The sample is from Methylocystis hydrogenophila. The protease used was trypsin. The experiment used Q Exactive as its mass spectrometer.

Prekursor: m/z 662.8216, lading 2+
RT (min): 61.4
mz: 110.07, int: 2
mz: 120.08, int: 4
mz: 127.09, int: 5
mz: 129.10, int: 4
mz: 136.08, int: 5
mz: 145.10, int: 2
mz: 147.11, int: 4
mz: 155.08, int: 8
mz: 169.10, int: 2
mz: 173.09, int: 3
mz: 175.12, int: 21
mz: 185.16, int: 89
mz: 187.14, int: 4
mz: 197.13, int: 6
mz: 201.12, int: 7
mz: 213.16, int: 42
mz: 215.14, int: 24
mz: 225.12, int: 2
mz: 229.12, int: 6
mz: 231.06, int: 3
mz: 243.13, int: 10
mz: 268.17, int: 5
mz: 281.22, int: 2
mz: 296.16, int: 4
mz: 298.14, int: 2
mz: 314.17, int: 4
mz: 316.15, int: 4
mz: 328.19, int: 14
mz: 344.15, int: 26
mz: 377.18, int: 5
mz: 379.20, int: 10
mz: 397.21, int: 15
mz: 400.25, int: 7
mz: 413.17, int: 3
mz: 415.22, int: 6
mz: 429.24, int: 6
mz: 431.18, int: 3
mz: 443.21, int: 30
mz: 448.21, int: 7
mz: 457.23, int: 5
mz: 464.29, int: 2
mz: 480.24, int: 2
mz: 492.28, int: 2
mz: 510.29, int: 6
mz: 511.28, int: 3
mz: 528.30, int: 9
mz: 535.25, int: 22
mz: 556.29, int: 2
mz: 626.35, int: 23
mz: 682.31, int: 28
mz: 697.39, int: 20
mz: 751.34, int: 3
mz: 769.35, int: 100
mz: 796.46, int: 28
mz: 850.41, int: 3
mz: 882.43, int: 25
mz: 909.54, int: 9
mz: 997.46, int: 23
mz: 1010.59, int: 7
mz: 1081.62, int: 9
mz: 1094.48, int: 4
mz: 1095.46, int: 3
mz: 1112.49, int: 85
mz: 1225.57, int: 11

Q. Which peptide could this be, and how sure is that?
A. VLDDISFSASDR
Probability: 0.99
Alternatives: none close

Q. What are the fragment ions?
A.
  120.08 imm F
  175.12 y1
  185.16 a2
  201.12 IS internal
  213.16 b2
  229.12 LD internal
  231.06 DD internal
  298.14 DIS-H2O internal
  316.15 DIS internal
  328.19 b3
  344.15 LDD internal
  377.18 y3
  443.21 b4
  448.21 y4
  457.23 LDDI internal
  535.25 y5
  556.29 b5
  682.31 y6
  751.34 y7-H2O
  769.35 y7
  882.43 y8
  997.46 y9
  1094.48 y10-H2O
  1095.46 y10-NH3
  1112.49 y10
  1225.57 y11
Probable second peptide in the scan: EIATIVAPEGPVK (2+), giving y1 147.11, b2 243.13, b3 314.17, y4 400.25, b4 415.22, b5 528.30, y6 626.35, y7 697.39, y8 796.46, y9 909.54, y10 1010.59, y11 1081.62